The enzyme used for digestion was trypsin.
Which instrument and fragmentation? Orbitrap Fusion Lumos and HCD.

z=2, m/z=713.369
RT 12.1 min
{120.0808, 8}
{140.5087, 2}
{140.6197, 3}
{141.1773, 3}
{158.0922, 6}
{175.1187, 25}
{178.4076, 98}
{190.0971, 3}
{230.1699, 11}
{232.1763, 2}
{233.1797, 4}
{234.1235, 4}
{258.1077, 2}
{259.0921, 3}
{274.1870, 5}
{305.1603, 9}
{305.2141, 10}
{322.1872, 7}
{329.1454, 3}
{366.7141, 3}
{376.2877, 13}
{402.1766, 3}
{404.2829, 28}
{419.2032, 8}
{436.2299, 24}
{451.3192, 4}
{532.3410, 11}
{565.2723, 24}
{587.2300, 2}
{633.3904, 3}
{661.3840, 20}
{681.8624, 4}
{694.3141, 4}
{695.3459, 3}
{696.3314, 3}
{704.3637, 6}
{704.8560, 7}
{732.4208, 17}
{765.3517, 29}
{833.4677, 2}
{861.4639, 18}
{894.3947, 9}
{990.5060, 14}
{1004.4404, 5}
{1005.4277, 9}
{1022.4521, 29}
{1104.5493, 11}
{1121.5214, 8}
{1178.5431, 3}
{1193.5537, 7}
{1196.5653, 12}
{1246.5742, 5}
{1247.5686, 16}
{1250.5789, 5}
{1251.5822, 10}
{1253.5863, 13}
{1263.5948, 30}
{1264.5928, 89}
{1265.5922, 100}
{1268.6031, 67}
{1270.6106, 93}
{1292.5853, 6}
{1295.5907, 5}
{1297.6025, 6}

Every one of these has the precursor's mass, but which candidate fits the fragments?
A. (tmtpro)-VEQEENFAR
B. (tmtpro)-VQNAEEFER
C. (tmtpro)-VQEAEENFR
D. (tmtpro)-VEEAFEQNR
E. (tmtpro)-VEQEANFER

Answer: C
The b and y ion matches total 5 for A, 5 for B, 15 for C, 3 for D and 7 for E.

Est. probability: 99%
Assignments:
  120.0808 Imm-F
  158.0922 y1-17
  175.1187 y1
  305.1603 y2-17
  305.2141 tag ion
  322.1872 y2
  329.1454 QEA internal
  376.2877 a1
  404.2829 b1
  419.2032 y3-17
  436.2299 y3
  532.3410 b2
  565.2723 y4
  633.3904 a3
  661.3840 b3
  694.3141 y5
  704.3637 precursor-18^2
  704.8560 precursor-17^2
  732.4208 b4
  765.3517 y6
  833.4677 a5
  861.4639 b5
  894.3947 y7
  990.5060 b6
  1004.4404 y8-18
  1005.4277 y8-17
  1022.4521 y8
  1104.5493 b7